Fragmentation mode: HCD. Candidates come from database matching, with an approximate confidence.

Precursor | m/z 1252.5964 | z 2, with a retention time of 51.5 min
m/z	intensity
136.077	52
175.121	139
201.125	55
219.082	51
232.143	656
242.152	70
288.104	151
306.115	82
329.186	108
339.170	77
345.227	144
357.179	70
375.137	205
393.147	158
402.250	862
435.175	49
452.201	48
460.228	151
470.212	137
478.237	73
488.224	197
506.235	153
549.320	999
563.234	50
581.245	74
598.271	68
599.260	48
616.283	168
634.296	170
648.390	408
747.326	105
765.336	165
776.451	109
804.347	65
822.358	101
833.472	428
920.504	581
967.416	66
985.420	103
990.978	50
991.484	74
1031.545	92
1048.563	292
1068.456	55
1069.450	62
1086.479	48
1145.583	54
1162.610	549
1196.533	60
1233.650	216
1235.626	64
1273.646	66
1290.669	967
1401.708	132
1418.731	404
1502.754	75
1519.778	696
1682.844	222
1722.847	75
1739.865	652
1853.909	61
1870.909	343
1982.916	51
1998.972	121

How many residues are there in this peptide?
The peptide has 24 residues.

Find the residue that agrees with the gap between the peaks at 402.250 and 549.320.
Observed difference: 147.070. Matching residue: phenylalanine (F). Residue mass: 147.068.

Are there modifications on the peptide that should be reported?
No modifications to list.

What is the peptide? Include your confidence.
SSMSLQMGYTQGANQSGQVFGLGR, 0.99

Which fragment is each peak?
136.077 is imm. Y, 175.121 is y1+, 201.125 is internal SL, 219.082 is internal SM, 232.143 is y2+, 242.152 is internal LQ, 288.104 is b3-H2O+, 306.115 is b3+, 329.186 is internal SLQ, 345.227 is y3+, 375.137 is b4-H2O+, 393.147 is b4+, 402.250 is y4+, 460.228 is internal MSLQ, 478.237 is a5+, 488.224 is b5-H2O+, 506.235 is b5+, 549.320 is y5+, 616.283 is b6-H2O+, 634.296 is b6+, 648.390 is y6+, 747.326 is b7-H2O+, 765.336 is b7+, 776.451 is y7+, 804.347 is b8-H2O+, 822.358 is b8+, 833.472 is y8+, 920.504 is y9+, 967.416 is b9-H2O+, 985.420 is b9+, 990.978 is y19-H2O++, 991.484 is y19-H2O++ 13C, 1031.545 is y10-NH3+, 1048.563 is y10+, 1068.456 is b10-H2O+, 1069.450 is b10-NH3+, 1086.479 is b10+, 1145.583 is y11-NH3+, 1162.610 is y11+, 1233.650 is y12+, 1273.646 is y13-NH3+, 1290.669 is y13+, 1401.708 is y14-NH3+, 1418.731 is y14+, 1502.754 is y15-NH3+, 1519.778 is y15+, 1682.844 is y16+, 1722.847 is y17-NH3+, 1739.865 is y17+, 1870.909 is y18+, 1998.972 is y19+

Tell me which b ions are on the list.
b3, b4, b5, b6, b7, b8, b9 and b10.

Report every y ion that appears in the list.
y1, y2, y3, y4, y5, y6, y7, y8, y9, y10, y11, y12, y13, y14, y15, y16, y17, y18 and y19.

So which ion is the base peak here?
Ion: y5+. m/z: 549.320. Corresponds to the last 5 residues (FGLGR), charge 1+.

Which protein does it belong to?
Calponin-2 (CNN2, Q99439), residues 243 to 266.